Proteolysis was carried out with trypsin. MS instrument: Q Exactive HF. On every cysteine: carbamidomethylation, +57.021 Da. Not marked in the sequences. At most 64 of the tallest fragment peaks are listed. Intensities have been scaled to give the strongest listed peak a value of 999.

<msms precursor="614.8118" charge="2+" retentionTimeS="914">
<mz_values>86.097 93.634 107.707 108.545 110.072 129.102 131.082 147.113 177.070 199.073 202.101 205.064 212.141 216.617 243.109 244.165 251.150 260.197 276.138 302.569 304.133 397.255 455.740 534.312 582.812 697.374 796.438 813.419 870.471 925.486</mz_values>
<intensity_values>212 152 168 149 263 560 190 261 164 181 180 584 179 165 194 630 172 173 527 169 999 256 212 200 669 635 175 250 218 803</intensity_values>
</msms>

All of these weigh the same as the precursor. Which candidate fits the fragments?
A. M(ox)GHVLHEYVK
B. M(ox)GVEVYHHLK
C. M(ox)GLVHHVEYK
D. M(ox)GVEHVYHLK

The answer is B, M(ox)GVEVYHHLK.

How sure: 0.99
Assignments: y1 at 147.113, y2 at 260.197, y3 at 397.255, y4 at 534.312, y5 at 697.374, y6 at 796.438, y7 at 925.486, b2 at 205.064, b3 at 304.133, y1-H2O at 129.102, a2 at 177.070, a3 at 276.138, p-CH4SO^2 at 582.812, HL internal at 251.150, immonium L/I at 86.097, immonium H at 110.072